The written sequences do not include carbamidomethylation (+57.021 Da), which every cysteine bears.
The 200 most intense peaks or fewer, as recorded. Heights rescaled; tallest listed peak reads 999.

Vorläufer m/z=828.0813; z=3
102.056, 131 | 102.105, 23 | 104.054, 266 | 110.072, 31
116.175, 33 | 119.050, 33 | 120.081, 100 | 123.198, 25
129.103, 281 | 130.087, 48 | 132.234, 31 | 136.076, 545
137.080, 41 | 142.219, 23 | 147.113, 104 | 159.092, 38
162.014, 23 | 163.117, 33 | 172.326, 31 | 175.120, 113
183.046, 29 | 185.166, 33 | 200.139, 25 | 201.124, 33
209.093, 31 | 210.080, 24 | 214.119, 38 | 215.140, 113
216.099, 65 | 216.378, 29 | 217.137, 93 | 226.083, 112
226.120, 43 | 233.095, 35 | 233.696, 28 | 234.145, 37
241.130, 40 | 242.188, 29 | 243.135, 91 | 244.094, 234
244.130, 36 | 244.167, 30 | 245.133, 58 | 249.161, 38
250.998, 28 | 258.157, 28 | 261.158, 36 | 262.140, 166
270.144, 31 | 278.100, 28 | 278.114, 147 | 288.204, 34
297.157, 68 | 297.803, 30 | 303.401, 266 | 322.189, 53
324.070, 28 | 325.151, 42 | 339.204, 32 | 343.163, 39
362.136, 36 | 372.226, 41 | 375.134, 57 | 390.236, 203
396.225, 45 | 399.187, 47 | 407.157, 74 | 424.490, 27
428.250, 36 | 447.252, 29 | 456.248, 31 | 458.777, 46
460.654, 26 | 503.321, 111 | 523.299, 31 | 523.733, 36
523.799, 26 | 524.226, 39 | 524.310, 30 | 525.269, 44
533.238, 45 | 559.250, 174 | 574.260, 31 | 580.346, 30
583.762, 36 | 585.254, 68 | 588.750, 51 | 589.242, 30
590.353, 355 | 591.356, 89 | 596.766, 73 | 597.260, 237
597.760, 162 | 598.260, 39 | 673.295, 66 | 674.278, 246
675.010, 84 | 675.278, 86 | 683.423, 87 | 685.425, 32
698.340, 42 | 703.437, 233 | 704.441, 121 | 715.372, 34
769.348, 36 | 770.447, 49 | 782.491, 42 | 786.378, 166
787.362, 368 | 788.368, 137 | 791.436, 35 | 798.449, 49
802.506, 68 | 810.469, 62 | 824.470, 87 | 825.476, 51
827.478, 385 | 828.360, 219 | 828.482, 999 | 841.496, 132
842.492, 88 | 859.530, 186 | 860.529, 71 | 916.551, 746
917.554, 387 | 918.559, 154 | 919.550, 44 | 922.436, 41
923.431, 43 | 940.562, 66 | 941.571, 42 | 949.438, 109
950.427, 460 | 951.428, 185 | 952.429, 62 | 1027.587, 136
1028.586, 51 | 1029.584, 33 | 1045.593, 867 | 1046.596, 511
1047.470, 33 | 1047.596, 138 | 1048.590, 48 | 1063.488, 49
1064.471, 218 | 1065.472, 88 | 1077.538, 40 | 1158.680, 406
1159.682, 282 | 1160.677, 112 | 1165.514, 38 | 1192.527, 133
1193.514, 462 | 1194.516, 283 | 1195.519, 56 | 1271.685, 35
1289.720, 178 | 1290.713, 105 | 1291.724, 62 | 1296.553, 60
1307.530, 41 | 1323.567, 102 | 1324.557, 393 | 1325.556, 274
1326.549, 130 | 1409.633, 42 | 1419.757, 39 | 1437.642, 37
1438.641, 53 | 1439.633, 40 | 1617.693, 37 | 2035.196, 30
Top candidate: TREGN[Deamidated]DLYNEMIEGGVISLKDK, 95%
PTMs: deamidation on N5 | Chemical formula: C105H172N28O39S | Monoisotopic mass: 2481.2057 Da | Error: +6.6 ppm | Bond coverage: 18 of 21 | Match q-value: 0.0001 | Measured neutral mass: 2481.222 Da
Peak assignments:
147.113 → y1
262.140 → y2
390.236 → y3
503.321 → y4
590.353 → y5
703.437 → y6
802.506 → y7
859.530 → y8
916.551 → y9
458.777 → y9++
1045.593 → y10
523.299 → y10++
1158.680 → y11
1289.720 → y12
258.157 → b2
559.250 → b5
674.278 → b6
787.362 → b7
950.427 → b8
1064.471 → b9
1193.514 → b10
597.260 → b10++
1324.557 → b11
1437.642 → b12
129.103 → y1-H2O
130.087 → y1-NH3
244.130 → y2-H2O
372.226 → y3-H2O
685.425 → y6-H2O
1027.587 → y10-H2O
241.130 → b2-NH3
769.348 → b7-H2O
523.733 → b9-H2O++
524.226 → b9-NH3++
588.750 → b10-NH3++
1307.530 → b11-NH3
922.436 → a8
1165.514 → a10
1296.553 → a11
201.124 → int. IS
214.119 → int. GGV
215.140 → int. IE-CO
216.099 → int. NE-CO
217.137 → int. MI-CO
226.083 → int. NE-H2O
242.188 → int. LK
243.135 → int. IE
244.094 → int. NE
245.133 → int. MI
278.114 → int. YN
343.163 → int. EGGV
375.134 → int. NEM
407.157 → int. YNE
102.056 → E immonium
104.054 → M immonium
136.076 → Y immonium
137.080 → Y immonium 13C
523.799 → y10++ 13C
591.356 → y5 13C
597.760 → b10++ 13C
598.260 → b10++ 13C2
675.278 → b6 13C
704.441 → y6 13C
788.368 → b7 13C
860.529 → y8 13C
917.554 → y9 13C
918.559 → y9 13C2
923.431 → a8 13C
951.428 → b8 13C
952.429 → b8 13C2
1028.586 → y10-H2O 13C
1029.584 → y10-H2O 13C2
1046.596 → y10 13C
1047.596 → y10 13C2
1048.590 → y10 13C3
1065.472 → b9 13C
1159.682 → y11 13C
1160.677 → y11 13C2
1194.516 → b10 13C
1195.519 → b10 13C2
1290.713 → y12 13C
1291.724 → y12 13C2
1325.556 → b11 13C
1326.549 → b11 13C2
1438.641 → b12 13C
1439.633 → b12 13C2

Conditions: The origin of the sample is Drosophila melanogaster. Cleaved with trypsin. Peptides were fragmented with HCD.